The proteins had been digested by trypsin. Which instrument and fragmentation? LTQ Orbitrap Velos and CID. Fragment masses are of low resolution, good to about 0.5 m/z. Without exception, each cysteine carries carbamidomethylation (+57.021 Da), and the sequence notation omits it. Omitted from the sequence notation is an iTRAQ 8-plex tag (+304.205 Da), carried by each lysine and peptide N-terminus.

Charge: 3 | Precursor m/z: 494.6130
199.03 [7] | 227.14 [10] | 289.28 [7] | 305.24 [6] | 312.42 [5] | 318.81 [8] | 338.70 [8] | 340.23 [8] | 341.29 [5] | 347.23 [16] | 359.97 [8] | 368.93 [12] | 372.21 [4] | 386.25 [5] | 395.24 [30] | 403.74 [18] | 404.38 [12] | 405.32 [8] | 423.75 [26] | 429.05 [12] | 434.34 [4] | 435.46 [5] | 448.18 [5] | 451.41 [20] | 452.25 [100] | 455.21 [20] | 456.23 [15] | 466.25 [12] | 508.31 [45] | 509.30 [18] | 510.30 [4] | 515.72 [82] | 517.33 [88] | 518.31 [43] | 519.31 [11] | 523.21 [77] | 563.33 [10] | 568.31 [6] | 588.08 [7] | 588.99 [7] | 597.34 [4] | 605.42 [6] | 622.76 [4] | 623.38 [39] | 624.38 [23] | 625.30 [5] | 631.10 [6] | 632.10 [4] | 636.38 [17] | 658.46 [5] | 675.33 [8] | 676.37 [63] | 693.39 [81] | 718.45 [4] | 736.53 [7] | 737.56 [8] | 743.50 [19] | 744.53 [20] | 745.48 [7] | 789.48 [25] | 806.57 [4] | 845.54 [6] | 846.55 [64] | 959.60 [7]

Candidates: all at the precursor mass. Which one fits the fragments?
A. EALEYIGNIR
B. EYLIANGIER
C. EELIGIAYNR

Pick C, EELIGIAYNR. Totals of matched b and y ions: 1 for A, 4 for B and 15 for C.

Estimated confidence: 0.99
Peak annotations:
* 452.25 = y3
* 515.72 = b7++
* 693.39 = y6
* 523.21 = y4
* 846.55 = b5
* 676.37 = b3
* 423.75 = b5++
* 789.48 = b4
* 403.74 = y7++
* 636.38 = y5
* 347.23 = y6++
* 563.33 = b2
* 318.81 = y5++
* 289.28 = y2
* 959.60 = b6
* 658.46 = b3-H2O
* 806.57 = y7
* 597.34 = b8++
* 434.34 = b1